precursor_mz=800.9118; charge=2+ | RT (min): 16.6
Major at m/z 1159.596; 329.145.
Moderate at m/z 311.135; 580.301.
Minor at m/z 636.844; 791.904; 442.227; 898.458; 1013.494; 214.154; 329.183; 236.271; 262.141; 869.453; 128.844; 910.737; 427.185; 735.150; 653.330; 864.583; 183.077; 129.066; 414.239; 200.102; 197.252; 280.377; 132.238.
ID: EAQIPTTNKEQVDK [tentative, 60%]
Neutral mass: 1599.809 Da
Fragment assignments: 183.077: b2-H2O, 200.102: int AQ, 262.141: y2, 311.135: b3-H2O, 329.145: b3, 442.227: b4, 580.301: y10++, 636.844: y11++, 791.904: parent-H2O++, 1159.596: y10

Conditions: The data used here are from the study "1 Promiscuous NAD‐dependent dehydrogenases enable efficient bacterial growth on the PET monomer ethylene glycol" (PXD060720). Organism of origin: Paracoccus denitrificans SD1. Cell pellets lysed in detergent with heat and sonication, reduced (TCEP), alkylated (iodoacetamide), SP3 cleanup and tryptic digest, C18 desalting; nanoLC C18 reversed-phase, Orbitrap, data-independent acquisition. Sample conditions: material: cells. Peptides were produced with trypsin as the protease. Fragmentation by HCD; spectra measured on Orbitrap Exploris 480.